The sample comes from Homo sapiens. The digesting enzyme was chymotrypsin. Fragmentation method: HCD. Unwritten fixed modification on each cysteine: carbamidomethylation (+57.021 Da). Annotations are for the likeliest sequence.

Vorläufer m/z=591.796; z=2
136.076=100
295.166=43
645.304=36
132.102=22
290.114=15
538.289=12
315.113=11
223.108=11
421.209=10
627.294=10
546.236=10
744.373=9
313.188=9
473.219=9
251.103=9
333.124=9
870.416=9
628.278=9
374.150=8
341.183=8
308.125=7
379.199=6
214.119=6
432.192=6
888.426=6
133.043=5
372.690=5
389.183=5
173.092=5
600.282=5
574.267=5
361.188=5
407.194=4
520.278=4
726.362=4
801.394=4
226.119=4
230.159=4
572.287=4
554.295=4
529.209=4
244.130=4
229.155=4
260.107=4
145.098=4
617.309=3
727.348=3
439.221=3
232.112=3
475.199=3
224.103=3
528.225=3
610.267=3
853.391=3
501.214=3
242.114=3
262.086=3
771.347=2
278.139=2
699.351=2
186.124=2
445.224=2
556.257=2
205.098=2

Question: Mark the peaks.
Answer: 132.102 y1; 295.166 y2; 439.221 y4; 538.289 y5; 173.092 b2; 333.124 b3; 432.192 b4; 546.236 b5; 645.304 b6; 744.373 b7; 801.394 b8; 888.426 b9; 421.209 y4-18; 520.278 y5-18; 315.113 b3-18; 528.225 b5-18; 529.209 b5-17; 627.294 b6-18; 628.278 b6-17; 726.362 b7-18; 727.348 b7-17; 870.416 b9-18; 145.098 a2; 617.309 a6; 186.124 internal VN-28; 214.119 internal VN; 223.108 internal SY-28; 226.119 internal VGS-18; 232.112 internal CV-28; 244.130 internal VGS; 251.103 internal SY; 260.107 internal CV; 262.086 internal TC; 290.114 internal GSY-18; 308.125 internal GSY; 313.188 internal VNV; 374.150 internal CVN; 407.194 internal VGSY; 473.219 internal CVNV; 475.199 internal TCVN; 133.043 immonium C(cam); 136.076 immonium Y

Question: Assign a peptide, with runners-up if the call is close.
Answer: ATCVNVVGSYL - confident

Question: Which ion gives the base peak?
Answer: m/z 136.076: immonium Y, the immonium ion of tyrosine.

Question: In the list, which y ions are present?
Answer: y1, y2, y4 and y5.